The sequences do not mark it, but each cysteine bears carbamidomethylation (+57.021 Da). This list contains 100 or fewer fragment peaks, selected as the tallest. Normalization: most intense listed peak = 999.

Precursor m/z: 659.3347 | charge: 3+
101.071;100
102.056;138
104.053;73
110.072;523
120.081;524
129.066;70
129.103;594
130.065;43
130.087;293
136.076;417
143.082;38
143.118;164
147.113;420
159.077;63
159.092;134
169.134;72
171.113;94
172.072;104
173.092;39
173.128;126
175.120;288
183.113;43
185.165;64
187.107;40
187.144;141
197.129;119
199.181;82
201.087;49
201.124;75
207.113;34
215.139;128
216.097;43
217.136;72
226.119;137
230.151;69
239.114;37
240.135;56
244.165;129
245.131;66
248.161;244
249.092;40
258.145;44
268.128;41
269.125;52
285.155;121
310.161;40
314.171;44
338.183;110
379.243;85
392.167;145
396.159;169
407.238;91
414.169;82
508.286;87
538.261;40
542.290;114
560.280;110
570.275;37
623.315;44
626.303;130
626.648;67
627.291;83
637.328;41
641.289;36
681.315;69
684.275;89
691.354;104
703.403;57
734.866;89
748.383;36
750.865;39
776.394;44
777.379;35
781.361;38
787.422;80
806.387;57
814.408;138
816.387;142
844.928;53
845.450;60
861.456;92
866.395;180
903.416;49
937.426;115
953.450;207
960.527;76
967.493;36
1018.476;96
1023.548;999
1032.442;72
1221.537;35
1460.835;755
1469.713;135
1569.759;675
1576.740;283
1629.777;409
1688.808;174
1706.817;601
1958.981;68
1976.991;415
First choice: VGIHTGLCDIRYDEVTK (confidence 0.99)
Mods: only the fixed ones
Error: -0.5 ppm
Matched intensity: 48%
Cleavages seen: 8 of 16
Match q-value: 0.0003
Observed mass: 1974.982 Da
Order not fixed by the main ion series: V1-I3, G6-D9, I10-D13
Marked peaks: immonium E 102.056, immonium H 110.072, a2 129.103, y1-NH3 130.087, immonium Y 136.076, int. GI-CO 143.118, y1 147.113, int. TG 159.077, int. GI 171.113, int. VT-CO 173.128, int. VT-H2O 183.113, int. VT 201.124, y2-H2O 230.151, int. HT 239.114, y2 248.161, a4 379.243, b4 407.238, b5 508.286, y10-NH3 2+ 641.289, y12 2+ 734.866, b13 2+ 750.865, b14-H2O 2+ 806.387, b9 953.450, y8 1023.548, y13 1569.759, b14 1629.777, y14-H2O 1688.808, y14 1706.817

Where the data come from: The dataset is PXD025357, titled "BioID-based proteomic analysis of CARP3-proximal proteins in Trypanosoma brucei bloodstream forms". Source organism: Trypanosoma brucei. Sample details: material: cells; time: bloodstream form. The proteins were cleaved with trypsin. The data come from Q Exactive. Processing: isotope clusters collapsed and converted to charge 1; other peaks left as measured.